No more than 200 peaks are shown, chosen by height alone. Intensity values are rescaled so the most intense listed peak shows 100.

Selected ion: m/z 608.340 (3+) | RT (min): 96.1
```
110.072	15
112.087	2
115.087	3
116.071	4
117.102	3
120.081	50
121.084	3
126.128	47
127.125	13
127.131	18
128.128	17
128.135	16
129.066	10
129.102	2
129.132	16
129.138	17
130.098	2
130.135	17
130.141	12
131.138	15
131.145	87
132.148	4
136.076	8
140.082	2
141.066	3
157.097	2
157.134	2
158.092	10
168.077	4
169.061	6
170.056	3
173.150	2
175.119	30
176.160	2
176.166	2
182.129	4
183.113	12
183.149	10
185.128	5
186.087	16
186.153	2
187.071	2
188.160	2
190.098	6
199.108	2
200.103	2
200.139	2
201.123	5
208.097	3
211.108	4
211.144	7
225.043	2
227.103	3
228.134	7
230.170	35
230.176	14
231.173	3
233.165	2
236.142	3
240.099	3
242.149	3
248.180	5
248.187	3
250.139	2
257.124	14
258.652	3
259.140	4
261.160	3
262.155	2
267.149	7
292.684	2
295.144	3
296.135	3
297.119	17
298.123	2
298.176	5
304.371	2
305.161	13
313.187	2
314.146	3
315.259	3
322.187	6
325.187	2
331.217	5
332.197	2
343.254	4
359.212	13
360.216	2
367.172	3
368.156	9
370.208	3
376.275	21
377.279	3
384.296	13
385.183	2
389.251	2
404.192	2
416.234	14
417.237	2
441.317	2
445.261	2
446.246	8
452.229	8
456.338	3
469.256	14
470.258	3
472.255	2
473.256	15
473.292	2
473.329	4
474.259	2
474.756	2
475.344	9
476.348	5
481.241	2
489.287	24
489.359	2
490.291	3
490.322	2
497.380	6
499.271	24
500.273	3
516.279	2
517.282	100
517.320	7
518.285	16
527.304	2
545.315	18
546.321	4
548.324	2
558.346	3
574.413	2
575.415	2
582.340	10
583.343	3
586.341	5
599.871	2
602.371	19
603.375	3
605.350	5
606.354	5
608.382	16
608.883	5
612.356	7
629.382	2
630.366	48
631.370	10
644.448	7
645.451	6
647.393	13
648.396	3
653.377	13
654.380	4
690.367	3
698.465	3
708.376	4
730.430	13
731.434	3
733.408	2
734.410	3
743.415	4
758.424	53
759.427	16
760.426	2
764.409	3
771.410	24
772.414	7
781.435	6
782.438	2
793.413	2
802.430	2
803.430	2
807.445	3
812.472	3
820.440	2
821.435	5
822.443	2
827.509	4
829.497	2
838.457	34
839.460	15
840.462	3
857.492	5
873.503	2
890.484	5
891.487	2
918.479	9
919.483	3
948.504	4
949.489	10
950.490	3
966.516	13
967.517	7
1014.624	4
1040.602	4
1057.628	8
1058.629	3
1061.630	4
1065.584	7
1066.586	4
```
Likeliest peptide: (+229.16)-EGTIQVQGQALFFR
How sure: very high, 99%
Other possibilities: none
Elemental formula: C80[13C]4H132N21[15N]O23
Calculated monoisotopic mass: 1821.9940 Da
Bonds covered: 13 of 13
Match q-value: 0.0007
Protein: Putative protein-lysine deacylase ABHD14B (ABHD14B, Q96IU4)
Protein positions: 9-22
Organism: Homo sapiens
Order not shown by the fragments: none
Ions assigned:
- b3, 517.282
- tag reporter, 131.145
- b5, 758.424
- F immonium, 120.081
- b4, 630.366
- tag reporter, 126.128
- whole tag, 230.170
- y7, 838.457
- y1, 175.119
- b3-H2O, 499.271
- a3, 489.287
- a4, 602.371
- tag reporter, 127.131
- tag reporter, 130.135
- tag reporter, 129.138
- tag reporter, 128.128
- b3+i, 518.285
- b5+i, 759.427
- tag reporter, 128.135
- int QG, 186.087
- tag reporter, 129.132
- tag reporter, 131.138
- y7+i, 839.460
- b2, 416.234
- int GQA, 257.124
- y3, 469.256
- y5, 653.377
- y8, 966.516
- b1, 359.212
- a5, 730.430
- y2-NH3, 305.161
- tag reporter, 127.125
- tag reporter, 130.141
- y4, 582.340
- b4+i, 631.370
- y8-NH3, 949.489
- y1-NH3, 158.092
- y3-NH3, 452.229
- y8+i, 967.517
- y9, 1065.584
- int FF-CO, 267.149
- b4-H2O, 612.356
- int QV, 228.134
- y2, 322.187
- y6, 781.435
- b6, 857.492
- a1, 331.217
- y7-NH3, 821.435
- int AL, 185.128
- y9+i, 1066.586
- y5+i, 654.380
- tag reporter+i, 132.148
- a3+i, 490.291
- a4+i, 603.375
- y8-NH3+i, 950.490
- F immonium+i, 121.084
- y7+2i, 840.462
- y3+i, 470.258
- int QGQ, 314.146
- a5+i, 731.434
- int LF, 261.160
- b3-H2O+i, 500.273
- int GQAL, 370.208
- int FF, 295.144
- whole tag+i, 231.173
- y4+i, 583.343
- y6-NH3, 764.409
- int IQ, 242.149
- y7-NH3+i, 822.443
- int QV-CO, 200.139
- b5+2i, 760.426
- int ALF, 332.197
- R-NH3 immonium, 112.087
- a6, 829.497
- int QGQA, 385.183
- int LF-CO, 233.165
- int QA, 200.103
- int AL-CO, 157.134
- int QAL, 313.187
- y6+i, 782.438
- b1+i, 360.216
- b2+i, 417.237

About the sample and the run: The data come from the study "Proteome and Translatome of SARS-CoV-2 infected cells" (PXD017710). Biological source: Homo sapiens. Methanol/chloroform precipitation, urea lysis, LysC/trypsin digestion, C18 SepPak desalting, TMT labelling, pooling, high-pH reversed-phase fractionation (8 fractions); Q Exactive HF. The digesting enzyme was trypsin. Instrument: Q Exactive HF; fragmentation: HCD.